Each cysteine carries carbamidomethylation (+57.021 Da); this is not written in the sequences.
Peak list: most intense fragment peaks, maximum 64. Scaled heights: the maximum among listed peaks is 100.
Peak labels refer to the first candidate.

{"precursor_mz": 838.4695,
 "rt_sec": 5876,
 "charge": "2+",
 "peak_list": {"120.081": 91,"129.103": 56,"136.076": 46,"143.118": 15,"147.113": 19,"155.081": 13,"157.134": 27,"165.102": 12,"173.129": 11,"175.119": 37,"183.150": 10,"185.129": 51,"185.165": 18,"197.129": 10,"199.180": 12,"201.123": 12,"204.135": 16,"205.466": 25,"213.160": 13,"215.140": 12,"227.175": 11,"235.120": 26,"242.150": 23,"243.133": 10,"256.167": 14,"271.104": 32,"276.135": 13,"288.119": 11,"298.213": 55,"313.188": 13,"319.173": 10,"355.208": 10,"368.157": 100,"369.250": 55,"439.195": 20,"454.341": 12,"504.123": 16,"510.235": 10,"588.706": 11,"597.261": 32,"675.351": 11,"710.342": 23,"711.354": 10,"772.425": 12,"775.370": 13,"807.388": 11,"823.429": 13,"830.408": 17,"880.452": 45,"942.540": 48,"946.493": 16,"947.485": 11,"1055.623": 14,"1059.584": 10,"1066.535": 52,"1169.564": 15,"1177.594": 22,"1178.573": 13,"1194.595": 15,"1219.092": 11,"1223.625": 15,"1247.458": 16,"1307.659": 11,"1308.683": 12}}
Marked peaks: 157.13 [a2], 185.13 [b2], 271.10 [y2], 298.21 [b3], 313.19 [ALQ internal], 368.16 [y3], 369.25 [b4], 439.20 [y4], 510.24 [y5], 597.26 [y6], 710.34 [y7], 823.43 [y8], 880.45 [y9], 1066.54 [y10], 1194.60 [y11]
Plausible peptides:
* ALLALQWGLLSAAPHD [almost certain, 99%]
Mods: none
Chemical formula: C78H122N20O21
Precursor error: +9.0 ppm
Share of listed intensity explained: 38%
Bonds covered: 13 of 15
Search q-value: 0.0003
Organism: Homo sapiens

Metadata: The sample was obtained from Homo sapiens. Recorded for this sample: material: anti-Flag immunoprecipitate from whole-cell lysate; extract: Flag affinity pull-down, SDS-PAGE gel bands. The protein sample was treated with trypsin for digestion. How were the spectra acquired? On Q Exactive HF, using HCD.